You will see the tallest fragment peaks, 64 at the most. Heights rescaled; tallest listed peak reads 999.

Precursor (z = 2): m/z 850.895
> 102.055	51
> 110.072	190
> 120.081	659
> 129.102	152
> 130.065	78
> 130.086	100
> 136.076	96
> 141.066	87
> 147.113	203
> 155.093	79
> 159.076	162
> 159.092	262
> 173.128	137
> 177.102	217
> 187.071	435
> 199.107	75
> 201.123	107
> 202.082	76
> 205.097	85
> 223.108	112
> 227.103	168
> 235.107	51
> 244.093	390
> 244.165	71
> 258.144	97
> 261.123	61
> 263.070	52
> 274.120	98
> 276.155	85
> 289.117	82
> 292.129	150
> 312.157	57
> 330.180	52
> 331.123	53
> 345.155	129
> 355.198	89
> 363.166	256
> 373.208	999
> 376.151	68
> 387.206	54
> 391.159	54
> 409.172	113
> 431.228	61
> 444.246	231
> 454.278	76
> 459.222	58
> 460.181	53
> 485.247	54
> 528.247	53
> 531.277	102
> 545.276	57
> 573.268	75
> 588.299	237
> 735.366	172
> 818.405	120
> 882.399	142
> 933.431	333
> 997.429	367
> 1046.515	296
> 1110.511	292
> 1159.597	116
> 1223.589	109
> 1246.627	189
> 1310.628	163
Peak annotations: 147.113 (y1+), 276.155 (y2+), 373.208 (y3+), 444.246 (y4+), 531.277 (y5+), 588.299 (y6+), 735.366 (y7+), 882.399 (y8+), 997.429 (y9+), 1110.511 (y10+), 1223.589 (y11+), 1310.628 (y12+), 187.071 (b2+), 244.093 (b3+), 391.159 (b4+), 129.102 (y1-H2O+), 130.086 (y1-NH3+), 258.144 (y2-H2O+), 355.198 (y3-H2O+), 818.405 (y8-CH4SO+), 933.431 (y9-CH4SO+), 1046.515 (y10-CH4SO+), 1159.597 (y11-CH4SO+), 1246.627 (y12-CH4SO+), 460.181 (b5-H2O+), 573.268 (b6-H2O+), 159.076 (a2+), 363.166 (a4+), 173.128 (SL-CO internal), 177.102 (GF-CO internal), 199.107 (PE-CO internal), 201.123 (SL internal), 205.097 (GF internal), 227.103 (PE internal), 235.107 (FS internal), 263.070 (DM(+15.99) internal), 274.120 (GFS-H2O internal), 292.129 (GFS internal), 376.151 (LDM(+15.99) internal), 102.055 (immonium E), 120.081 (immonium F)
Match: GEGFSLLDM(+15.99)FGSAPEK
Estimated probability: 99%
Modifications: oxidation on M9
Calculated monoisotopic mass: 1699.7763 Da
Intensity explained: 80%
Cleavages seen: 14 of 15
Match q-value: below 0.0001
Protein match: Probable RNA-binding protein CG14230 (CG14230, Q9VWD4)
Organism: Drosophila melanogaster

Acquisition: The biological source of the sample is Drosophila melanogaster. Cleaved with trypsin. Acquisition: HCD on Q Exactive.